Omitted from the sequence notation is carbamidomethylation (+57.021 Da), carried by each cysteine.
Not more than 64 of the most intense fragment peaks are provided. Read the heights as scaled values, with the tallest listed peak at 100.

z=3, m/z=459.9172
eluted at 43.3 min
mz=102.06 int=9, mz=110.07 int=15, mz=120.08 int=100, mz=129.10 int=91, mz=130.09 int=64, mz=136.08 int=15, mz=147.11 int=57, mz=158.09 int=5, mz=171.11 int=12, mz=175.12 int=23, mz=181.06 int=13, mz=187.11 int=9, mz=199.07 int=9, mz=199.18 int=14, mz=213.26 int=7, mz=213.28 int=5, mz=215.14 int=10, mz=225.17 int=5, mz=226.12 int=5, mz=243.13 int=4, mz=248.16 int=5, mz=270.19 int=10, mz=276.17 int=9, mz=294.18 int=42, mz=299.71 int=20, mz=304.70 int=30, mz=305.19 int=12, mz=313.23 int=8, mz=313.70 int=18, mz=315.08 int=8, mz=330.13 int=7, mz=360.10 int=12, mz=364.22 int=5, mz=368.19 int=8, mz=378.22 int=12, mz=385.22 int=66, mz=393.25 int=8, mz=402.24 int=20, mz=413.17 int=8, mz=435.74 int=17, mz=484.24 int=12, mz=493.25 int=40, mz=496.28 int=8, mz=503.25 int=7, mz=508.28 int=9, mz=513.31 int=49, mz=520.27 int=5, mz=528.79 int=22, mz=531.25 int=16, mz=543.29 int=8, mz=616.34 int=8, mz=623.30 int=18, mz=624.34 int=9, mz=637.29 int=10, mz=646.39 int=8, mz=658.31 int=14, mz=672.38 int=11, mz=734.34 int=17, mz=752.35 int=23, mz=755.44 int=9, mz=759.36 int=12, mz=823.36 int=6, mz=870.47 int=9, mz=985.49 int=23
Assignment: RLDKLEDDVFK (prob. 99%)
Mods: none
Intensity explained: 70%
Cleavages seen: 9 of 10
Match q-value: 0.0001
Neutral mass: 1376.730 Da
Stretches of unproven order: R1-L2
Matched peaks:
- 147.11: y1
- 294.18: y2
- 393.25: y3
- 508.28: y4
- 623.30: y5
- 752.35: y6
- 270.19: b2
- 385.22: b3
- 513.31: b4
- 313.70: b5^2+
- 755.44: b6
- 378.22: b6^2+
- 870.47: b7
- 435.74: b7^2+
- 985.49: b8
- 493.25: b8^2+
- 129.10: y1-H2O
- 130.09: y1-NH3
- 276.17: y2-H2O
- 734.34: y6-H2O
- 368.19: b3-NH3
- 496.28: b4-NH3
- 248.16: b4-H2O^2+
- 304.70: b5-H2O^2+
- 305.19: b5-NH3^2+
- 484.24: b8-H2O^2+
- 215.14: int LE-CO
- 243.13: int LE
- 330.13: int DDV
- 360.10: int EDD
- 102.06: immonium E
- 120.08: immonium F

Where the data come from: Origin (species): Dreissena polymorpha. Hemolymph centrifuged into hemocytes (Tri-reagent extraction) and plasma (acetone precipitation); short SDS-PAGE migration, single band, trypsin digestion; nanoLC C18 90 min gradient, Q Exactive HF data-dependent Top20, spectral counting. Proteins were subjected to digestion with trypsin. Spectra from Q Exactive HF.